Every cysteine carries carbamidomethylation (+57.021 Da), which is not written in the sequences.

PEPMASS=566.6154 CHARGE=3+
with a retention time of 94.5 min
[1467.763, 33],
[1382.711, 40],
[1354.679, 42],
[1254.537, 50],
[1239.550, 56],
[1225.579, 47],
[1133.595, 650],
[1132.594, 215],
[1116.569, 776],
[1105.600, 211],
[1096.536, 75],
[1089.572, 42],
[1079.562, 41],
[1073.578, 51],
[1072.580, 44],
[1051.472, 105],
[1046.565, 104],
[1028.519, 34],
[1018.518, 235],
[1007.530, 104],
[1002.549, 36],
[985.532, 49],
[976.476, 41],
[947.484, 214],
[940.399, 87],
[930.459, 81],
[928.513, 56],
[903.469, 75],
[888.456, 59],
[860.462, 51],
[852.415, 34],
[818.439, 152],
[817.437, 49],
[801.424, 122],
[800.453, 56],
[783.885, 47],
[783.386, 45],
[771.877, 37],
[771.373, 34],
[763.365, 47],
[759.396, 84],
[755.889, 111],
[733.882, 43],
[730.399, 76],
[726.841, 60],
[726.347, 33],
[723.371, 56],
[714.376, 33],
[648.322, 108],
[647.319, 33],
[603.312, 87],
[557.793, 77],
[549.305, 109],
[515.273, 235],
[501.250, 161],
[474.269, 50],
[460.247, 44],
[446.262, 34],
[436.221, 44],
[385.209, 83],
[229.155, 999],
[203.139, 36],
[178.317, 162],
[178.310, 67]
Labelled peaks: 474.269 c5 | 603.312 c6 | 723.371 z6 | 755.889 c14^2+ | 763.365 z13^2+ | 771.373 y13^2+ | 771.877 y13^2+ isotope | 852.415 z7 | 947.484 y8-18 | 976.476 c9 | 1096.536 z9 | 1225.579 z10 | 1354.679 z11+1 | 1382.711 c13
Leading candidate: GVDGKEFPEVHLGQW, probability 90%
Calculated monoisotopic mass: 1696.8209 Da
Share of listed intensity explained: 13%
From protein: Apolipoprotein M (APOM, O95445)
Species: Homo sapiens

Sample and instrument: The analysed material came from Homo sapiens. Recorded for this sample: method: Orbitrap Fusion Lumos, chymotrypsin digest, EThcD. Enzyme: chymotrypsin. Fragmentation was done with EThcD.